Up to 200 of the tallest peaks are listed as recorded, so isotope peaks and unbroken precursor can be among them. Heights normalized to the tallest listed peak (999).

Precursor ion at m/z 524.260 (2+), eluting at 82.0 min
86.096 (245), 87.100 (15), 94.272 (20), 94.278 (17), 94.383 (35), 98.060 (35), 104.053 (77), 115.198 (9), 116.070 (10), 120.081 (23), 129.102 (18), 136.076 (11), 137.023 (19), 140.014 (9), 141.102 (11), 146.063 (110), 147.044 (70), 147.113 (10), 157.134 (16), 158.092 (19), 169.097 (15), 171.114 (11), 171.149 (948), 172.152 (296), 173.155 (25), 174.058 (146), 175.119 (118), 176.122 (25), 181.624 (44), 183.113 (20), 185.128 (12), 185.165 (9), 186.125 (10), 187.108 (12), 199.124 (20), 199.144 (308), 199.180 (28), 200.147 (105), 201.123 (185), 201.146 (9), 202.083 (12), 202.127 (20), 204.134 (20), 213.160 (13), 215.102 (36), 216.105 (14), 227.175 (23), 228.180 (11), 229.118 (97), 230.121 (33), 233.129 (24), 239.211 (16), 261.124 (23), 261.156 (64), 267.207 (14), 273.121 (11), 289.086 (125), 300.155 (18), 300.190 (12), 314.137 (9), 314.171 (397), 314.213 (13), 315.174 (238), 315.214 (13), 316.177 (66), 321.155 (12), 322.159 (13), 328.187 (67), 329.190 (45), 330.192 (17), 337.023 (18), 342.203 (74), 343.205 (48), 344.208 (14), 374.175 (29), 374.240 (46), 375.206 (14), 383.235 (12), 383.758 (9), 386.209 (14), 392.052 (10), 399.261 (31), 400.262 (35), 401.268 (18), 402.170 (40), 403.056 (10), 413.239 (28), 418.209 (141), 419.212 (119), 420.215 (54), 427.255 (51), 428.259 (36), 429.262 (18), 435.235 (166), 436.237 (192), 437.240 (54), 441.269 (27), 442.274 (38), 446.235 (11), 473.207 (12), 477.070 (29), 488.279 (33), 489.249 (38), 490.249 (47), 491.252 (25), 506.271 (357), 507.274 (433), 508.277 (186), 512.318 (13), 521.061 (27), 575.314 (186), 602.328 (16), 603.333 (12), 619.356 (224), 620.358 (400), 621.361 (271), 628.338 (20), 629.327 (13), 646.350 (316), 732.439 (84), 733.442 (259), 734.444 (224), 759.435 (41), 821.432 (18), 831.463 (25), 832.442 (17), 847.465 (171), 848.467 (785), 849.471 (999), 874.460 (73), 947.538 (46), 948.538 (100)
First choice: [+42.0106]-MDLASNLGGK, 99%
Mods: acetylation on the N-terminus | Elemental formula: C43H74N12O16S | Share of listed intensity explained: 15% | Bond coverage: 9 of 9 | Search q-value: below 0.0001 | Residues the ladder does not order: none
Peak identities:
86.096,imm. L/I
87.100,imm. L/I 13C
104.053,imm. M
129.102,y1-18
146.063,a1
147.113,y1
174.058,b1
186.125,y2-18
187.108,y2-17
204.134,y2
261.156,y3
289.086,b2
374.175,a3
374.240,y4
402.170,b3
473.207,b4
488.279,y5
575.314,y6
628.338,y7-18
629.327,y7-17
646.350,y7
759.435,y8
874.460,y9
Probable second peptide in the scan: VVDLLAPYR/2 at m/z 523.30, with y1 175.119, b2 199.144, b3 314.171, b4 427.255, y3 435.235, y4 506.271, y5 619.356, y6 732.439, y7 847.465

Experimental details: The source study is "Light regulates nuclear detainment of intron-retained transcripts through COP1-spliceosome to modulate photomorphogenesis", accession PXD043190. The sample was taken from Arabidopsis thaliana. The sample: genotype: DCS1 overexpression (YFP tag); treatment: immunoprecipitation bait DCS1 (YFP tag). Enzyme used for proteolysis: trypsin. Instrument used: Orbitrap Fusion. Fragmentation used: HCD.